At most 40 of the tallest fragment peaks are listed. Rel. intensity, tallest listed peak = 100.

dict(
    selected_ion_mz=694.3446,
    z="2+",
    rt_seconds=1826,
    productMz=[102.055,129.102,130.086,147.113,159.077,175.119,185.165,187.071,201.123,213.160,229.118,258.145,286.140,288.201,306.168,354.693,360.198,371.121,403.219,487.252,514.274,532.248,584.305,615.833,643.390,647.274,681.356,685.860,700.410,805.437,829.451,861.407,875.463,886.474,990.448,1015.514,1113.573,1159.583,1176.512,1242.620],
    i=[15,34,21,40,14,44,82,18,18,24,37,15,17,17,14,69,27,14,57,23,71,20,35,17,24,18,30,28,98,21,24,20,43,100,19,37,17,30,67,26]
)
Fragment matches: 102.055 (E immonium), 175.119 (y1), 201.123 (a2), 229.118 (b2), 258.145 (a3), 286.140 (b3), 288.201 (y2), 643.390 (y6), 700.410 (y7), 829.451 (y8), 886.474 (y9), 1015.514 (y10)
Candidate: LDGSEGEGGGQILR (prob. 99%)
Modifications: none; Elemental formula: C56H94N18O23; Precursor mass error: +0.5 ppm; Explained intensity: 33%; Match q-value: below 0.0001; From protein: RNA 3'-terminal phosphate cyclase (rtcA, Q1D5T2); Protein's organism: Myxococcus xanthus; Order not fixed by the main ion series: L1-D2, G9-I12
Likely co-fragmented peptide: VIGEETLDGDGQR, 2+, precursor 694.83. Ions: 213.160 (b2), 360.198 (y3), 532.248 (y5), 647.274 (y6), 861.407 (y8), 990.448 (y9), 1176.512 (y11)

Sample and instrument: The sample is from Myxococcus xanthus DK 1622. Sample conditions: strain: DK1622 derivative. Enzyme: trypsin. Recorded on Q Exactive.